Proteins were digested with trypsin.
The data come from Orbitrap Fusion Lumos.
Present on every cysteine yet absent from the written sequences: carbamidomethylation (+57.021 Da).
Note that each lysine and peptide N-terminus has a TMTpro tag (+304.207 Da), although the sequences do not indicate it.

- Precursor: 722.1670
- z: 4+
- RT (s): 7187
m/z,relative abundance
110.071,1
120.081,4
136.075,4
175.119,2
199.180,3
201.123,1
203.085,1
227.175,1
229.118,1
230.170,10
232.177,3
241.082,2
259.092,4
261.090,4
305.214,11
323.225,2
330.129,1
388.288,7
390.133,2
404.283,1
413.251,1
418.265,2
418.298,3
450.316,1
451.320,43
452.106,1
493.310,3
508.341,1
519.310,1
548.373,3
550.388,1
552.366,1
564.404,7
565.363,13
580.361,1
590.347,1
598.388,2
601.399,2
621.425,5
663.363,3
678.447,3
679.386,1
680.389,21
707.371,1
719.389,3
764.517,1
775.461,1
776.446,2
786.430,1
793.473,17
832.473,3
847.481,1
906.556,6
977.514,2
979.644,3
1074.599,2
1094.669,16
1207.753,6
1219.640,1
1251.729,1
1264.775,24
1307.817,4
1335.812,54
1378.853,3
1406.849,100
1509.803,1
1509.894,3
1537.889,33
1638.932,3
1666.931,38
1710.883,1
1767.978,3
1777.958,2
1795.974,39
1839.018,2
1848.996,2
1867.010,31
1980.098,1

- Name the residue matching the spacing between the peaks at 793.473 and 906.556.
  Gap: 113.083 | Match: leucine or isoleucine (L/I) | Residue mass: 113.084

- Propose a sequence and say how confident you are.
  KIEDLGAAMEEALILDNK, probability 0.98

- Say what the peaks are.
  199.180 -> internal-LI-CO, 201.123 -> internal-DL-CO, 203.085 -> internal-AM, 227.175 -> internal-LI, 229.118 -> internal-DL, 241.082 -> internal-EE-H2O, 259.092 -> internal-EE, 261.090 -> internal-ME, 305.214 -> whole tag, 330.129 -> internal-EEA, 390.133 -> internal-MEE, 451.320 -> y1, 565.363 -> y2, 663.363 -> y3-NH3, 680.389 -> y3, 775.461 -> y4-H2O, 776.446 -> y4-NH3, 793.473 -> y4, 906.556 -> y5, 979.644 -> b3, 1094.669 -> b4, 1207.753 -> b5, 1264.775 -> b6, 1307.817 -> a7, 1335.812 -> b7, 1378.853 -> a8, 1406.849 -> b8, 1509.894 -> a9, 1537.889 -> b9, 1638.932 -> a10, 1666.931 -> b10, 1767.978 -> a11, 1777.958 -> b11-H2O, 1795.974 -> b11, 1839.018 -> a12, 1848.996 -> b12-H2O, 1867.010 -> b12, 1980.098 -> b13